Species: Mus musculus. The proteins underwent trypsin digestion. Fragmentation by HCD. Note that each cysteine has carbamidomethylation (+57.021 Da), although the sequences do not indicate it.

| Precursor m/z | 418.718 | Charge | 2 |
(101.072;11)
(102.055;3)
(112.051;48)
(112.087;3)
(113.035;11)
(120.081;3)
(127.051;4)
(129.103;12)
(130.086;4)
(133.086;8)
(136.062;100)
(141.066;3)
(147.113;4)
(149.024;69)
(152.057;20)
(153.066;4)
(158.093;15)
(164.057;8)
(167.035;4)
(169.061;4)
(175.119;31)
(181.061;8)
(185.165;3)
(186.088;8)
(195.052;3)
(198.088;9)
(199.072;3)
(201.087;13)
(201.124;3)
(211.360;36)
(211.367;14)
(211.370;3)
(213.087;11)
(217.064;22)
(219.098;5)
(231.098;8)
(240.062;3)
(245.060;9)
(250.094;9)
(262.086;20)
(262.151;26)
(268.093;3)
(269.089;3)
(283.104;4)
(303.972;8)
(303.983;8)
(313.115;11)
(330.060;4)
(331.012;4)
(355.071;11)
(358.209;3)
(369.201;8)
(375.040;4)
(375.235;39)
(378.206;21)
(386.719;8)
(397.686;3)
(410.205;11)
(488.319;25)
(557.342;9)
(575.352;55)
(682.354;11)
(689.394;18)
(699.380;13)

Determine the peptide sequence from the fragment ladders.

Precursor record: m/z 418.718 | charge 2+ | neutral mass 835.421 Da.

Reading the y ions from the C-terminus, with water plus a proton (19.018) as the start:
y1 175.119: +156.101 = R
y2 262.151: +87.032 = S
y3 375.235: +113.084 = L/I
y4 488.319: +113.084 = L/I
y5 575.352: +87.033 = S
y6 689.394: +114.042 = N
Taking the last y ion from MH+ leaves 147.03 = M(+15.99)

M(ox)NSLLSR is the matched peptide, and its calculated mass is 835.422 Da. Telling L from I takes more than these masses.

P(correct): 98%
What each peak is:
y1	175.119
y2	262.151
y3	375.235
y4	488.319
y5	575.352
y6	689.394
b2	262.086
y1-NH3	158.093
y3-NH3	358.209
y5-H2O	557.342
b2-CH4SO	198.088
b2-NH3	245.060
parent-CH4SO 2+	386.719
parent-NH3 2+	410.205
R-NH3 immonium	112.087